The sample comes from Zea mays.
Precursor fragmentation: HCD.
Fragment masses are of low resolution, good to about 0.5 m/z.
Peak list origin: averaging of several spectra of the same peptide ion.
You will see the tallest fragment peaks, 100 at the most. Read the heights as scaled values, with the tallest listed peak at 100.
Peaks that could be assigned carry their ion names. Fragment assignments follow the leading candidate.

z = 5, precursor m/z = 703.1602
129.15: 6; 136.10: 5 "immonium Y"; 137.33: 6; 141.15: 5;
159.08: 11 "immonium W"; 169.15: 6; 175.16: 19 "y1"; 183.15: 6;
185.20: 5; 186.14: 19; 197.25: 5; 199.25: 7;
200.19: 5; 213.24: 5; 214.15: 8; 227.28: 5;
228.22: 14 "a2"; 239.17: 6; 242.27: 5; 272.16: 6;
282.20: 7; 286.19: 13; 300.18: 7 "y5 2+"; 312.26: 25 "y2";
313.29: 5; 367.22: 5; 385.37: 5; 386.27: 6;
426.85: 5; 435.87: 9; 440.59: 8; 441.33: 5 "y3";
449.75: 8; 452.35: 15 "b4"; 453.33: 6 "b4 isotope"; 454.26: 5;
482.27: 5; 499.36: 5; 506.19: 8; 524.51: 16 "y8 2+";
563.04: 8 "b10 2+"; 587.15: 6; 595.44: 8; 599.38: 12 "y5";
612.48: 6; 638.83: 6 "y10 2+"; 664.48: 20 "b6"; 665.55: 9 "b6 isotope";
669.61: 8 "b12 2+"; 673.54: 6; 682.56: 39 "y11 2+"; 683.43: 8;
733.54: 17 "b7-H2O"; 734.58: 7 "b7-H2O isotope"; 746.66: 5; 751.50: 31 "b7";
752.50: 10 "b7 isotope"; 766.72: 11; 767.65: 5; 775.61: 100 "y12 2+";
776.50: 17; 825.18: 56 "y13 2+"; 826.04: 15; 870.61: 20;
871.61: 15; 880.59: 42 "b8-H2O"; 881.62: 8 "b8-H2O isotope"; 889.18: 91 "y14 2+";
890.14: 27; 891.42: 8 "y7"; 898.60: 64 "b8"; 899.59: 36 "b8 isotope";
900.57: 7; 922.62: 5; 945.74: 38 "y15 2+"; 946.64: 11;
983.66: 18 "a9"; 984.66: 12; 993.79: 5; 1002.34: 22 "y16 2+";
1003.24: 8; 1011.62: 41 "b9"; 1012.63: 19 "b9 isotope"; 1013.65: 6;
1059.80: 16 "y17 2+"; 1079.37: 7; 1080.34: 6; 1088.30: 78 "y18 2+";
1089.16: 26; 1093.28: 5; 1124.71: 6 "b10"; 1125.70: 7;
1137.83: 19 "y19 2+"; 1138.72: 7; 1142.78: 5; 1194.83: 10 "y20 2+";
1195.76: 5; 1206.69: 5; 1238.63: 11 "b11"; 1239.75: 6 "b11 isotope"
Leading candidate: VRPVPDSFIINVGDLIQVWSNDRYESAEHR - 0.99
Modified residues: none | Formula: C156H239N45O48 | Calculated monoisotopic mass: 3510.7644 Da | Matched intensity: 67% | Backbone bonds with an ion: 22 of 29